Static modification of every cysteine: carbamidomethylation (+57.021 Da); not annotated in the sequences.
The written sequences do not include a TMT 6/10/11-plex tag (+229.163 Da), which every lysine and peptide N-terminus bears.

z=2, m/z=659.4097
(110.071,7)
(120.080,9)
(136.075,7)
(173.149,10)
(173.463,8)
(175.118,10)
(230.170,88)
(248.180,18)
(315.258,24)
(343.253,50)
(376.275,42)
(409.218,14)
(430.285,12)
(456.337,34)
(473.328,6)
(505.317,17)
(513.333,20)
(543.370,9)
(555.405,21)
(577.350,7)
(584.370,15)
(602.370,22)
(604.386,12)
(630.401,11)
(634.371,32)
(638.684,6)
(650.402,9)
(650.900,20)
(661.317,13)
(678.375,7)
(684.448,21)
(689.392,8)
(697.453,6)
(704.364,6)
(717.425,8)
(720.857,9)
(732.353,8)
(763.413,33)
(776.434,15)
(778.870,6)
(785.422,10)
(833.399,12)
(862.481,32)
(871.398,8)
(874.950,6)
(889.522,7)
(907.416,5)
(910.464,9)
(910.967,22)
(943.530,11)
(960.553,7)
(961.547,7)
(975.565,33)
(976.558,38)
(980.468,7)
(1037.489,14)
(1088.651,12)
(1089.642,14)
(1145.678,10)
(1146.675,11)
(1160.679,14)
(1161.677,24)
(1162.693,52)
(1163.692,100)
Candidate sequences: {"LLVEGSNK": 0.99}
Mods: only the fixed ones | Calculated monoisotopic mass: 1316.8069 Da | Precursor error: -1.6 ppm | Intensity explained: 39% | Cleavages seen: 6 of 7 | Protein match: Methyltransferase-like protein (CTHT_0013910, G0S1K3) | Protein positions: 244-251 | Organism: Chaetomium thermophilum | Precursor neutral mass: 1316.805 Da | Stretches of unproven order: S6-N7
Annotated peaks:
whole tag: 230.170
a1: 315.258
b1: 343.253
y1: 376.275
b2: 456.337
b3: 555.405
y3: 577.350
y4: 634.371
precursor-H2O²⁺: 650.402
precursor-NH3²⁺: 650.900
b4: 684.448
y5: 763.413
y6: 862.481
y7: 975.565
Apparently also in the isolation window: CVGDATFGPM[+15.9949]LAHK, 3+, precursor 660.01. Ions: y2 513.333, y3 584.370, b4 661.317, y4 697.453, b5 732.353, b6 833.399, b7 980.468, b8 1037.489

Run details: Sample organism: Thermochaetoides thermophila. Recorded for this sample: strain: CGMCC 3.17990; material: mycelium; medium: CCM medium; time: 3 days growth; temperature: 30, 50 and 55 °C mixed in one TMT set; fraction: 10. Proteolysis: trypsin. Which instrument and fragmentation? Q Exactive Plus and HCD.